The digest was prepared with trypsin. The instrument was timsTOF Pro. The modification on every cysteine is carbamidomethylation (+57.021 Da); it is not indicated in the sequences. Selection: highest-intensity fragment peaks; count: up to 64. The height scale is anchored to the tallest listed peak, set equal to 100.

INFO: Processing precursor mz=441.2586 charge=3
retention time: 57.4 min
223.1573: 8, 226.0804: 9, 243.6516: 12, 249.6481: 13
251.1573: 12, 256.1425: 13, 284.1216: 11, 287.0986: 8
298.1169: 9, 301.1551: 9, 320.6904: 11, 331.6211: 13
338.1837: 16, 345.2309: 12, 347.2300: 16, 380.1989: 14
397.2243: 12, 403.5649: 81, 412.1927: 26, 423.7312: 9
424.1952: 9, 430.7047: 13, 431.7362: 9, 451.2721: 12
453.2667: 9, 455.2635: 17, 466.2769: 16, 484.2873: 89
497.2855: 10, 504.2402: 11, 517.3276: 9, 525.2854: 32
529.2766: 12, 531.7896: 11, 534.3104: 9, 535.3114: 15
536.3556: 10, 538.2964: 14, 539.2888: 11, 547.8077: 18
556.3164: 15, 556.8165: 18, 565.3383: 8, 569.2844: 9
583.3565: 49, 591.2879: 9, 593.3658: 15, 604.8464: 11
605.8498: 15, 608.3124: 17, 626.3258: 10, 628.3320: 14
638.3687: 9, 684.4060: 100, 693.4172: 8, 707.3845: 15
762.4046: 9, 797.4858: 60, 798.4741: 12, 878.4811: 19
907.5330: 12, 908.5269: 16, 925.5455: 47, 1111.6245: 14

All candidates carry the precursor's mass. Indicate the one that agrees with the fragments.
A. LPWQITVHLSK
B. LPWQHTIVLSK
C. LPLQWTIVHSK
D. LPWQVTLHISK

A fits best. b and y ions matched: 12 for A, 8 for B, 6 for C and 9 for D.

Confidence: 0.99
Fragment ions: 338.1837 is int(TVH) | 347.2300 is y3+ | 397.2243 is b3+ | 403.5649 is y10+++ | 466.2769 is y4-H2O+ | 484.2873 is y4+ | 497.2855 is a4+ | 525.2854 is b4+ | 529.2766 is int(WQIT) | 547.8077 is y9-NH3++ | 556.3164 is y9++ | 556.8165 is y9++ isotope | 565.3383 is y5-H2O+ | 583.3565 is y5+ | 604.8464 is y10++ | 626.3258 is int(PWQIT) | 638.3687 is b5+ | 684.4060 is y6+ | 797.4858 is y7+ | 907.5330 is y8-H2O+ | 908.5269 is y8-NH3+ | 925.5455 is y8+ | 1111.6245 is y9+